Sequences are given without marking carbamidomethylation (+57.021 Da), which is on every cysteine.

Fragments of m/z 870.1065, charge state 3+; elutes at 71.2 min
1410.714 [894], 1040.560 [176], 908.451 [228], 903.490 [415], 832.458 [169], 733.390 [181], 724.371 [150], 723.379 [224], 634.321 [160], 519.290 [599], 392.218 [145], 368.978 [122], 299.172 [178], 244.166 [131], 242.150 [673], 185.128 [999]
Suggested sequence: AILQGLDAGCQAPMAAHAVVDGSSIR
Estimated confidence: fairly confident
Runners-up: n/a
PTMs: only the fixed ones | Molecular formula: C109H182N34O36S2 | Calculated monoisotopic mass: 2607.2897 Da | Precursor mass error: +3.0 ppm | Matched intensity: 82% | Cleavages seen: 8 of 25 | Measured neutral mass: 2607.298 Da
Matched peaks: 185.128 b2 | 242.150 internal LQ | 299.172 internal LQG | 519.290 y5 | 634.321 y6 | 733.390 y7 | 832.458 y8 | 903.490 y9 | 1040.560 y10 | 1410.714 y14

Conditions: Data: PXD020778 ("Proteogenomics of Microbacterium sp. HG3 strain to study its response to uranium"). Organism of origin: Microbacterium sp. Recorded for this sample: strain: HG3. The digest was prepared with trypsin. Data acquired on Q Exactive HF.